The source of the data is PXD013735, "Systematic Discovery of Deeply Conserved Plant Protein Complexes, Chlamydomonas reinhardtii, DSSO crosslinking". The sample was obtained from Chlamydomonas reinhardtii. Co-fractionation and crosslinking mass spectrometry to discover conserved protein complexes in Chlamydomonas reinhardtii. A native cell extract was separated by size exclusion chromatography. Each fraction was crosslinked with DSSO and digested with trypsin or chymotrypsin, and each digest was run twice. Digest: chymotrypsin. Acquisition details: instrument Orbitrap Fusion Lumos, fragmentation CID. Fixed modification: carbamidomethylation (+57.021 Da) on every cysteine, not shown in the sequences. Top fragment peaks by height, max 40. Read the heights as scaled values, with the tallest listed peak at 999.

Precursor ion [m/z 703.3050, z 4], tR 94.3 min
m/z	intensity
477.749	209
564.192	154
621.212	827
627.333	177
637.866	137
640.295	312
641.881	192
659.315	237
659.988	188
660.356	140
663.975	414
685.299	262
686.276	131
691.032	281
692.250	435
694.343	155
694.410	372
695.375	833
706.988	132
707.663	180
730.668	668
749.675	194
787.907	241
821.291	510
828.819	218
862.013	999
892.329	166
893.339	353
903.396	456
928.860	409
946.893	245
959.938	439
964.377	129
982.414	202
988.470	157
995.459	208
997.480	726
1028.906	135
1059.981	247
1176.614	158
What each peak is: b6 (621.212), b7 (692.250), b5 (564.192)
Proposed peptide: [+42.0106]-M[+15.9949]ASSEGAAWGAAGGAVSGDDEDDISIAEL - 0.60